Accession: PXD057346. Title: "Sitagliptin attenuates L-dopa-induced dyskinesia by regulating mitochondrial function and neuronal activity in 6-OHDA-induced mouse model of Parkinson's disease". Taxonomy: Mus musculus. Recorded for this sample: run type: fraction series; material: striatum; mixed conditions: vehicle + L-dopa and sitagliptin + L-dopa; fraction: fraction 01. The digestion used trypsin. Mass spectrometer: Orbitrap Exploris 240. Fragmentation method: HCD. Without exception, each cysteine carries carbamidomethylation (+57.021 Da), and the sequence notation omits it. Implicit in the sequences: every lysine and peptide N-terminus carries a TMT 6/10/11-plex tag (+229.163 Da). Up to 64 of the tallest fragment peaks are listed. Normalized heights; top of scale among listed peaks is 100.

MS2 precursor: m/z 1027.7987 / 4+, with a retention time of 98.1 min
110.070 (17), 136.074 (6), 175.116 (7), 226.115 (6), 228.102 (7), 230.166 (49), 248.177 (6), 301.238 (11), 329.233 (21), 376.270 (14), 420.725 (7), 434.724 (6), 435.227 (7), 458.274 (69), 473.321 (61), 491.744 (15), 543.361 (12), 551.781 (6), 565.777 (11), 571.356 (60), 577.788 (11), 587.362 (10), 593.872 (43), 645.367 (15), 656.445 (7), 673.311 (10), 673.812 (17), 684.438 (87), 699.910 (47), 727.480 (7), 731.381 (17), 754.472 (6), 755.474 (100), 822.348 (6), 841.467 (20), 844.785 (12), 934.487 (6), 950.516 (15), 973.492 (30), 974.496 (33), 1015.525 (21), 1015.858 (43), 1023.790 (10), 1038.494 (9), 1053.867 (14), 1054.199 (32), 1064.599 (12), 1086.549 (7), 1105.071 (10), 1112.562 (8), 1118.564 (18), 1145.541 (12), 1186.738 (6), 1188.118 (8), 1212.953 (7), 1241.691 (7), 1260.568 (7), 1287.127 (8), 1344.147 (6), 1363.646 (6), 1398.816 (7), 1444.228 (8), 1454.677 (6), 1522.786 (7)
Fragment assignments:
230.166: cleaved tag
301.238: a1
329.233: b1
376.270: y1
458.274: b2
473.321: y2
543.361: a3
571.356: b3
587.362: y3
593.872: y6 2+
656.445: a4
684.438: b4
699.910: y8 2+
727.480: a5
755.474: b5
841.467: y11 2+
844.785: y18 3+
934.487: y21 3+
950.516: y13 2+
1015.525: y24 3+
1015.858: y24 3+ iso1
1053.867: y25 3+
1054.199: y25 3+ iso1
1064.599: b8
1105.071: b19 2+
1118.564: y27 3+
1186.738: y6
1398.816: y8
1522.786: y24 2+
Call: VEILAPPN[Deamidated]GSVPGDRITFDAFPGEPDKELNPK
Conf.: 95%
Close rivals: none
Mods: deamidation on N8 | Chemical formula: C178[13C]12H298N41[15N]3O56 | Monoisotopic mass: 4107.2137 Da | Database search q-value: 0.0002 | Source protein: Aminoacyl tRNA synthase complex-interacting multifunctional protein 1 (Aimp1, P31230) | Protein positions: 234-265 | Taxon: Mus musculus | Order not fixed by the main ion series: G9-V11, P12-D14, R15-D19, A20-F21, P22-E24, P25-D26, K27-L29